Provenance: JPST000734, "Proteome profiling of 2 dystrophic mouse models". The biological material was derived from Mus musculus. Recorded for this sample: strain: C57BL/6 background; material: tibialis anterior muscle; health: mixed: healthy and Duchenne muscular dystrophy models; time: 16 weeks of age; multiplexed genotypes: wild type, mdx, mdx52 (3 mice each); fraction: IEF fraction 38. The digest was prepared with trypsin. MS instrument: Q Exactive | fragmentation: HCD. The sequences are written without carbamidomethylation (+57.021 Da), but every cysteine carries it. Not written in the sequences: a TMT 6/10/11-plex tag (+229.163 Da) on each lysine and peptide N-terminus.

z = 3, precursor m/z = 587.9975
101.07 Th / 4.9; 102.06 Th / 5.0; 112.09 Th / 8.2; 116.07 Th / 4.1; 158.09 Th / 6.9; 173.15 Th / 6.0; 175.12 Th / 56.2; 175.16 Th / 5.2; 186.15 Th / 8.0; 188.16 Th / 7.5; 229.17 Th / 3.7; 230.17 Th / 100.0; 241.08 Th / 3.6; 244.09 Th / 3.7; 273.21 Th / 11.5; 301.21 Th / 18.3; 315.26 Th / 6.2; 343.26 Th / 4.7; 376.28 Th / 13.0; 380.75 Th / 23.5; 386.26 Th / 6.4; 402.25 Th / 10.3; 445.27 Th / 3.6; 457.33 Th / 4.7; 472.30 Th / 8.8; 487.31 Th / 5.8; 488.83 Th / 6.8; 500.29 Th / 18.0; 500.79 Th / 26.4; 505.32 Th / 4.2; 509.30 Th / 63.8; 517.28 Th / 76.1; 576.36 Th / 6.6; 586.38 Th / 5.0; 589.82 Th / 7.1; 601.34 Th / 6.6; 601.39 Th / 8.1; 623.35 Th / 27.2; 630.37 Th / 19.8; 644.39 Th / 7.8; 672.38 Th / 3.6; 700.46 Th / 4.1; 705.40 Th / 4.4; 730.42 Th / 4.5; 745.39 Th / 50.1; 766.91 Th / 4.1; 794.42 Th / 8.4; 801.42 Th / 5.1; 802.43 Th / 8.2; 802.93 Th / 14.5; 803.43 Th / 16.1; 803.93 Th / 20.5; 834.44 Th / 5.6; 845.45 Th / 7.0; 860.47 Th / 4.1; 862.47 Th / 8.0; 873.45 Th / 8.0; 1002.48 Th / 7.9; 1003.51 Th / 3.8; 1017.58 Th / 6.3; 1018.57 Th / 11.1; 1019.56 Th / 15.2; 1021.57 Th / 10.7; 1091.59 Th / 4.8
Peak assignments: 175.12 y1 +R | 380.75 y4^2 +VKE | 445.27 y5^2 +E | 1017.58 y6 +Q | 509.30 y6^2 | 623.35 y8^2 +LD | 301.21 b1 +A | 402.25 b2 +T | 517.28 b3 +D | 630.37 b4 +L | 745.39 b5 +D | 873.45 b6 +Q | 158.09 y1-17 | 644.39 y3-17 | 500.29 y6-18^2 | 500.79 y6-17^2 | 273.21 a1 | 845.45 a6 | 244.09 internal-DQ | 457.33 internal-VK | 487.31 internal-KE | 586.38 internal-EVK | 101.07 immonium Q | 102.06 immonium E | 112.09 immonium R-17 | 230.17 intact tag
Match: ATDLDQEVKER - very high
Mods: only the fixed ones
Chemical formula: C69[13C]8H130N18[15N]2O26
Theoretical neutral mass: 1760.9674 Da
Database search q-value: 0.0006
Neutral mass: 1760.971 Da
Order taken from the database: V8-E10